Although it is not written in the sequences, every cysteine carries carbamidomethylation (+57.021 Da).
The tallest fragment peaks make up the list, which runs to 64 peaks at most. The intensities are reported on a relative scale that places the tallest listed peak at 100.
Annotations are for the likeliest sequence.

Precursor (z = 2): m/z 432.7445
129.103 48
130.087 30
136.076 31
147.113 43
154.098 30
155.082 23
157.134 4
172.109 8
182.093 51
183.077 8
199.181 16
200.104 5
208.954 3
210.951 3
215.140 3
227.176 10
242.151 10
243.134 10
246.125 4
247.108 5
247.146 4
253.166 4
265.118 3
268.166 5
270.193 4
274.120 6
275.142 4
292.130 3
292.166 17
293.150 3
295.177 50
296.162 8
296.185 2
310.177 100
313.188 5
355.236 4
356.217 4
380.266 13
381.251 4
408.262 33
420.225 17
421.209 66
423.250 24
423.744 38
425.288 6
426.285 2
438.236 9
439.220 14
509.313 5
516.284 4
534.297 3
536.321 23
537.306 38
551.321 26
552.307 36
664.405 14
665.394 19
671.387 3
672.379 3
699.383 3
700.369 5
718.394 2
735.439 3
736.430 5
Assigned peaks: {"y1 +K": 147.113, "y2 +Y": 310.177, "y3 +Q(+0.98)": 439.220, "y4 +L": 552.307, "y5 +L": 665.394, "y6 +A": 736.430, "b2 +QA": 200.104, "b3 +L": 313.188, "y1-H2O": 129.103, "y1-NH3": 130.087, "y2-H2O": 292.166, "y2-NH3": 293.150, "y3-H2O": 421.209, "y4-H2O": 534.297, "b2-H2O": 182.093, "b2-NH3": 183.077, "b3-H2O": 295.177, "b3-NH3": 296.162, "b4-H2O": 408.262, "b5-H2O": 537.306, "b6-H2O": 700.369, "a2": 172.109, "precursor-H2O++": 423.744, "LL-CO internal": 199.181, "LQ(+0.98)-CO internal": 215.140, "LL internal": 227.176, "LQ(+0.98) internal": 243.134, "LLQ(+0.98) internal": 356.217, "imm. Y": 136.076}
Interpretation: QALLQ(+0.98)YK
Match confidence: 0.80
Other contenders: QALLQYK as its M+1 isotope [0.15]
Protein's organism: Homo sapiens
Precursor neutral mass: 863.474 Da

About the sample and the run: The biological source of the sample is Homo sapiens. For digestion, trypsin was used. Dissociation method: HCD.